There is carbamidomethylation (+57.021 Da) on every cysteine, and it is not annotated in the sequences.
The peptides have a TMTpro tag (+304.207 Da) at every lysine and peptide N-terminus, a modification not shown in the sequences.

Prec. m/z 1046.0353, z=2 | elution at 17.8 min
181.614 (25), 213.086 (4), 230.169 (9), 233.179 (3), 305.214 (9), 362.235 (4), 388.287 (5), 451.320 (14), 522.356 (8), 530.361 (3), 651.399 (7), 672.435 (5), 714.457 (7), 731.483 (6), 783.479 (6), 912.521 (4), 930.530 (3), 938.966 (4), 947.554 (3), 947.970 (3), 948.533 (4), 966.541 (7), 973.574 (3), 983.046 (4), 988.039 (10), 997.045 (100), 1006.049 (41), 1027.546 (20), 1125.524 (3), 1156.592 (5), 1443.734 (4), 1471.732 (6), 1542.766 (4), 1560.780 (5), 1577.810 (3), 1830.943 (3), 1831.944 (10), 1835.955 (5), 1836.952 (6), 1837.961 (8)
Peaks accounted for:
m/z 305.214: tag ion
m/z 362.235: b1
m/z 451.320: y1
m/z 522.356: y2
m/z 530.361: a3
m/z 651.399: y3
m/z 714.457: b4
m/z 783.479: b5-H3PO4
m/z 912.521: b6-H3PO4
m/z 948.533: y6-H2O
m/z 966.541: y6
m/z 997.045: p-H3PO4++
m/z 1027.546: b7-H3PO4
m/z 1125.524: b7
m/z 1156.592: b8-H3PO4
m/z 1471.732: b11-H3PO4
m/z 1542.766: b12-H3PO4
Leading candidate: GPVRS[Phospho]EDESVEAK
Chance of being right: 99%
PTMs: phosphorylation on S5; Elemental formula: C73[13C]14H146N19[15N]4O33P; Precursor error: +0.9 ppm; Intensity explained: 55%; Cleavages seen: 6 of 12; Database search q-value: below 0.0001

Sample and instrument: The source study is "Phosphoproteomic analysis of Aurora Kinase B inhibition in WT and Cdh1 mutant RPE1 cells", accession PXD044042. Taxonomy: Homo sapiens. Protease used: trypsin. Fragmentation was carried out by HCD, with Orbitrap Eclipse as the instrument.